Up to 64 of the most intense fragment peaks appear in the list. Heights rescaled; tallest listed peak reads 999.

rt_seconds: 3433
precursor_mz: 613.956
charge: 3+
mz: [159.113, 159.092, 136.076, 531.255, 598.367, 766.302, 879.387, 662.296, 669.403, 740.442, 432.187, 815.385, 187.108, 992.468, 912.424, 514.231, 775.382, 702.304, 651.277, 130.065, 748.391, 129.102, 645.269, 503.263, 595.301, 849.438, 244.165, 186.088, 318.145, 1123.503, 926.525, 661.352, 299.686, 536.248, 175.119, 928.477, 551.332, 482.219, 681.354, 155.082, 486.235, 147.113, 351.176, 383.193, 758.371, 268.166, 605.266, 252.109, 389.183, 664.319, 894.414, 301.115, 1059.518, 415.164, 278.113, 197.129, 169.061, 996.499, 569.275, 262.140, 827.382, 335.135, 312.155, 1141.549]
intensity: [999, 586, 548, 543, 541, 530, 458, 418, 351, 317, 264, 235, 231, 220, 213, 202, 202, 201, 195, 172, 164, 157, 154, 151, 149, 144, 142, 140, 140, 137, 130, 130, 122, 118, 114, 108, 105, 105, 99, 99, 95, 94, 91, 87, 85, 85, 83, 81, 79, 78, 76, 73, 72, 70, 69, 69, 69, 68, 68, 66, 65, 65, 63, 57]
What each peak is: y1 at 147.113; y4 at 536.248; y5 at 651.277; y6 at 766.302; y7 at 879.387; y8 at 992.468; y9 at 1123.503; y14^2 at 827.382; b2 at 187.108; y1-H2O at 129.102; y6-CH4SO at 702.304; y7-CH4SO at 815.385; y8-CH4SO at 928.477; y9-CH4SO at 1059.518; b5-H2O at 486.235; a2 at 159.113; PGY internal at 318.145; GYN internal at 335.135; PGYN internal at 432.187; PGYNV internal at 531.255; PGYNVM internal at 662.296; imm(Y) at 136.076
Putative peptide: SVPGYNVMILDDNM[Oxidation]QK (99%)
Modifications: oxidation on M14
Formula: C78H126N20O27S2
Bonds covered: 8 of 15
Organism: Bos taurus
Measured neutral mass: 1838.846 Da
Order taken from the database: S1-V2, P3-V7, N13-Q15

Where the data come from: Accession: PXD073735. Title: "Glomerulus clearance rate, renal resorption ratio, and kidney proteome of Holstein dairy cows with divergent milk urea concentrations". Source species: Bos taurus. Conditions of this sample: strain: German Holstein; material: kidney cortex and medulla; medium: total mixed ration, 15% crude protein. The sample was digested using trypsin. Spectra were acquired on Q Exactive HF.